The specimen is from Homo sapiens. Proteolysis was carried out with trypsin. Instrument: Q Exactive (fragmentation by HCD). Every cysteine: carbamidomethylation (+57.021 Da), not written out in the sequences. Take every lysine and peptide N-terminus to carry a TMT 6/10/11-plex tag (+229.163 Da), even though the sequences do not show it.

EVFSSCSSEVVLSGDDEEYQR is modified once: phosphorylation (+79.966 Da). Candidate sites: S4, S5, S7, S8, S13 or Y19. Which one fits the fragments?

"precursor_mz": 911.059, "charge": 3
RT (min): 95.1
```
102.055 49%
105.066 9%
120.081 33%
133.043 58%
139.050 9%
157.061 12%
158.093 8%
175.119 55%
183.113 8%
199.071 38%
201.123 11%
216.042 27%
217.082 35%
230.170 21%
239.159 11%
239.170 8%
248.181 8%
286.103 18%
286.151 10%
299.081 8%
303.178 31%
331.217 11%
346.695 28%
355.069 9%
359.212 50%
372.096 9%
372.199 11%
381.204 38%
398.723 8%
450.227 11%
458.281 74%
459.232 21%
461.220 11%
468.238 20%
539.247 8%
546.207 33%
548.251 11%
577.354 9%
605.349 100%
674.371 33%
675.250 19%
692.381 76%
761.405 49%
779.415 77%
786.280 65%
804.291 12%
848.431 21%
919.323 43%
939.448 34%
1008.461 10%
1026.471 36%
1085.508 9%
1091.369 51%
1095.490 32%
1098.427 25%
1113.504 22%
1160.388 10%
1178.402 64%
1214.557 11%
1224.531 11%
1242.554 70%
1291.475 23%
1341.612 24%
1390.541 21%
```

Y19 fits y3+ at 546.207, y6+ at 919.323 and y8+ at 1091.369; the alternative, S13, fails to. Checked against y8+ at 1091.369, y9+ at 1178.402 and b9+ at 1242.554: Y19 fits, no fit for S8. The signal assigned to y8+ at 1091.369, y9+ at 1178.402 and b9+ at 1242.554 is compatible with Y19 and not with S7. The peptide is EVFSSCSSEVVLSGDDEEY(ph)QR, with the modification on Y19.

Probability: 99%
Labelled peaks:
102.055 imm E
120.081 imm F
133.043 imm C(cam)
158.093 y1-NH3+
175.119 y1+
183.113 internal LS-H2O
199.071 internal SE-H2O
201.123 internal LS
216.042 imm Y(ph)
217.082 internal SE
230.170 intact tag
286.151 y2-NH3+
303.178 y2+
331.217 a1+
359.212 b1+
372.096 internal Y(ph)Q
458.281 b2+
546.207 y3+
577.354 a3+
605.349 b3+
674.371 b4-H2O+
675.250 y4+
692.381 b4+
761.405 b5-H2O+
779.415 b5+
786.280 y5-H2O+
804.291 y5+
919.323 y6+
939.448 b6+
1008.461 b7-H2O+
1026.471 b7+
1085.508 a8+
1091.369 y8+
1095.490 b8-H2O+
1113.504 b8+
1160.388 y9-H2O+
1178.402 y9+
1214.557 a9+
1224.531 b9-H2O+
1242.554 b9+
1291.475 y10+
1341.612 b10+
1390.541 y11+